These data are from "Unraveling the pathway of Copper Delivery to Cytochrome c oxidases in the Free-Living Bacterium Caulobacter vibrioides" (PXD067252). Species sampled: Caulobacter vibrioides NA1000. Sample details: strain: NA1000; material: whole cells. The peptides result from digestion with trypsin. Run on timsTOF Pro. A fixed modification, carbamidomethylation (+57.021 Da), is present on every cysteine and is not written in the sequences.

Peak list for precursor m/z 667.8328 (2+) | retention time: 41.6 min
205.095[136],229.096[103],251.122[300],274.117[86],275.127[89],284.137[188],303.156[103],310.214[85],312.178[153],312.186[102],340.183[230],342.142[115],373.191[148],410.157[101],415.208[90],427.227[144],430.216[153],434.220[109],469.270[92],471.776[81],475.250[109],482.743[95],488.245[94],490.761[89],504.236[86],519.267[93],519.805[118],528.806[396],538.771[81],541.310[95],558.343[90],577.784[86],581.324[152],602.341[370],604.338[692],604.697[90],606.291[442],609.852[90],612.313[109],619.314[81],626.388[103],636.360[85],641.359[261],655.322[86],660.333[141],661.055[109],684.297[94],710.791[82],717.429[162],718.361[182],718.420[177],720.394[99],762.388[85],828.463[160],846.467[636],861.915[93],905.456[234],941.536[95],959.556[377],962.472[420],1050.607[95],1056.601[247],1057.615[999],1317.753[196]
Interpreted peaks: b3 274.117 | b4 373.191 | b5 430.216 | y5 475.250 | y6 606.291 | y8 905.456 | y9 962.472
Hits: {"AAMVGWLMAEAGK": 0.90}
PTMs: none
Monoisotopic mass: 1333.6523 Da
Error: -0.9 ppm
Bond coverage: 5 of 12
Order taken from the database: A1-M3, W6-L7, A9-K13
Looks chimeric with: MFPLEIQTLSR (2+, m/z 667.86): y5 604.338 | y6 717.429 | y7 846.467 | y8 959.556 | y9 1056.601